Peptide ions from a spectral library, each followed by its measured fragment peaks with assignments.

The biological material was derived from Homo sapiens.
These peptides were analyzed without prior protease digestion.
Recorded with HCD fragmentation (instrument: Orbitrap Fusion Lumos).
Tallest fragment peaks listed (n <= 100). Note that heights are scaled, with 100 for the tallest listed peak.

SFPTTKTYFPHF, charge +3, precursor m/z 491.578
110.071 11 H immonium
115.087 4
116.071 2
120.081 27 F immonium
123.117 5
125.071 2
129.102 21
130.050 2
133.086 2
136.076 6 Y immonium
143.094 2
144.081 2
156.077 7
159.092 3
162.091 8
166.086 3 y(1)
171.113 8 PT-CO internal
173.117 4
178.253 3
178.263 9
181.097 4 PT-H2O internal
199.108 6 PT internal
202.107 8
207.104 2
207.113 100 a(2)
207.122 3 PH-CO internal
212.103 2
212.140 2 TK-H2O internal
216.123 3
230.150 5 TK internal
235.107 9 b(2)
235.119 7 PH internal
251.150 2
256.144 4
269.161 2
281.123 2
282.145 6 PTT-H2O internal
284.139 3
284.186 3
284.683 5
300.155 2 PTT internal
301.096 3
301.141 11
303.145 12 y(2)
313.130 1
331.197 2 TTK internal
349.186 2
382.187 3 y(3)-H2O
384.735 5
386.178 2
391.557 3
391.744 4
400.198 26 y(3)
406.221 4
407.541 3
413.545 16 y(10)+++
428.196 2
428.250 4 PTTK internal
445.266 2
454.747 3
468.744 2
470.238 2 y(7)++
485.287 3
511.758 2 y(8)-H2O++
515.224 2
520.761 4 y(8)++
523.277 5
526.323 2
529.298 2 PTTKT internal
534.315 2
537.274 7 b(9)++
538.304 2
538.807 2
546.281 3
547.266 5 y(4)
562.282 2 y(9)-H2O++
571.287 11 y(9)++
576.278 3
576.781 3
586.831 5
610.807 4 y(10)-H2O++
619.814 22 y(10)++
644.267 2
662.279 1
685.392 3
692.365 2 PTTKTY internal
710.329 6 y(5)
734.450 2
776.439 2
793.364 2 y(6)-H2O
811.374 13 y(6)
821.416 2
839.428 6
889.528 4
931.464 3
936.483 2
939.473 5 y(7)
1040.518 7 y(8)
1141.573 3 y(9)
1151.560 2
P(correct): 0.99

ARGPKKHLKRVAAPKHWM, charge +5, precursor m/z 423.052
110.071 64 H immonium
129.102 59
130.065 31
132.081 7
133.032 13
150.058 25 y(1)
156.077 7
159.092 100 W immonium
170.060 13
177.616 8
178.255 7
188.071 13
211.119 16 b(2)-NH3
223.155 5
224.118 5
226.155 17
228.145 12 b(2)
231.124 77
285.167 18 b(3)
319.111 41
319.708 20 b(6)++
324.145 10
336.138 11 y(2)
342.156 10
347.229 11
347.480 6
349.675 6 y(5)++
354.227 10
354.479 5
374.236 17
379.232 23 b(7)-H2O++
387.642 10
387.843 16
388.239 13 b(7)++
388.747 6
391.588 5 b(10)+++
396.844 6
399.246 19
404.450 12
413.650 6
432.931 9
433.782 7
434.033 6
435.775 7 b(8)-H2O++
436.272 7 b(8)-H2O++ isotope
437.781 18
438.032 22
440.277 63
440.527 71
442.595 6
444.780 19 b(8)++
445.030 13
448.265 5
448.290 7 b(12)+++
448.630 7
462.637 20
471.969 28 b(13)+++
473.196 11 y(3)
480.045 11
480.295 9
484.299 20
484.551 30
487.325 6
491.299 15
491.550 15
491.947 14 y(12)+++
492.319 12
495.802 30
496.053 43
501.322 8
504.319 12 b(14)+++
509.995 17
510.315 47 b(5)
510.664 6
527.342 15
547.019 21 b(15)+++
555.854 8
560.846 32
578.372 6
581.358 5
583.372 10
586.701 30
592.704 6 b(16)+++
593.038 10 b(16)+++ isotope
598.708 6
603.370 7
624.895 6
638.410 30 b(6)
640.427 6
693.452 9
698.346 6 y(5)
698.938 6 b(13)-NH3++
707.450 19 b(13)++
753.509 8
764.490 19
776.489 6
820.024 19 b(15)++
864.575 8
890.566 9
1001.638 7
P(correct): 0.99

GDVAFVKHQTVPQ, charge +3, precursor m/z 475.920
110.071 5 H immonium
115.087 7
120.081 9 F immonium
127.050 17
129.102 13
130.050 9 y(1)-NH3
133.061 2
134.045 2
136.076 4
143.118 3 VA-CO internal
145.061 7 a(2)
147.076 24 y(1)
171.113 3 VA internal
173.056 10 b(2)
178.259 6
187.108 5
191.118 3 AF-CO internal
201.124 2 TV internal
219.113 4 AF internal
226.119 6 y(2)-H2O
227.103 39 y(2)-NH3
231.124 2
244.129 100 y(2)
266.125 2 HQ internal
272.124 21 b(3)
297.155 2
315.166 3 a(4)
318.181 4 VAF internal
325.150 2 b(4)-H2O
334.727 2
342.129 2
343.161 8 b(4)
397.717 2
442.261 3
447.254 5
449.472 3
452.879 7
453.079 9
453.280 8
453.479 4
456.257 6
458.830 2
458.942 2
462.234 2 a(5)
463.891 2
466.241 3 HQTV internal
472.090 6
472.292 7
472.491 5
472.693 3
490.230 5 b(5)
491.764 4 b(9)++
491.790 4
492.258 2
495.266 2 KHQT internal
495.776 2
496.787 2
504.789 2
505.794 3
519.777 2
528.284 2
533.277 9 b(10)-H2O++
542.282 9 b(10)++
549.314 2
550.306 2
560.304 2
563.013 2
565.326 2
566.340 2
568.813 4 y(10)-H2O++
569.309 5 y(10)-NH3++
571.336 2
576.326 7
577.316 3
577.819 11 y(10)++
581.803 2
582.810 5 b(11)-H2O++
589.296 2 b(6)
591.817 4 b(11)++
594.336 12
596.035 2
664.394 2
665.409 2
675.396 4
693.404 8
711.394 2
721.399 2
723.394 3
741.406 5
794.429 3
812.436 5
822.462 7
836.444 3 b(8)-H2O
840.474 13
867.485 3
883.516 2
893.500 9
911.511 22
992.568 4
1010.579 9
P(correct): 0.99

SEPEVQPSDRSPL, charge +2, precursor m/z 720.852
110.071 7
112.087 2 R-NH3 immonium
115.087 2
120.081 6
126.055 2
129.066 1
129.102 18
130.065 3
136.076 16
154.050 1
159.092 2
171.076 2
178.257 9
178.267 2
182.081 2
183.149 1
185.165 2
189.087 7 a(2)
199.108 11 EP-CO internal
201.123 2
217.082 6 b(2)
226.118 2 QP internal
227.103 39 EP internal
228.134 3 VQ internal
229.154 7 y(2)
298.176 3 y(3)-H2O
314.135 2 b(3)
326.171 23 PEV internal
338.134 3
343.197 4
409.207 2
425.167 3 b(4)-H2O
426.235 3
436.219 2
441.229 2 y(8)-H2O++
443.178 5 b(4)
454.230 21 PEVQ internal
456.219 2 PSDR internal
472.287 5 y(4)
498.740 2
524.236 3 b(5)-H2O
542.245 6 b(5)
587.315 2 y(5)
588.335 2
603.811 3 y(11)-H2O++
604.303 4 y(11)-NH3++
612.815 39 y(11)++
626.738 1
652.295 2 b(6)-H2O
674.346 4 y(6)
696.216 1
697.400 1
703.527 2
703.686 2
707.853 2
710.695 6
710.854 12
711.022 7
711.189 8
712.008 2
713.509 1
716.402 2
717.006 1
726.375 2
737.187 2
740.129 1
753.389 2 y(7)-H2O
754.377 1 y(7)-NH3
768.376 2
771.400 100 y(7)
773.421 1
783.421 2
783.902 2
789.772 1
790.419 2
795.408 2
796.410 2
802.399 1
802.992 2
806.407 2
808.402 2
810.769 2
811.804 3
812.647 2
823.809 2
833.445 2
846.913 1
853.179 1
863.422 2
872.905 1
881.447 5 y(8)-H2O
882.434 11 y(8)-NH3
899.459 31 y(8)
975.480 2
996.478 2
998.527 23 y(9)
1110.548 2 y(10)-NH3
1127.571 5 y(10)
1212.548 2 b(11)
1224.623 16 y(11)
P(correct): 0.99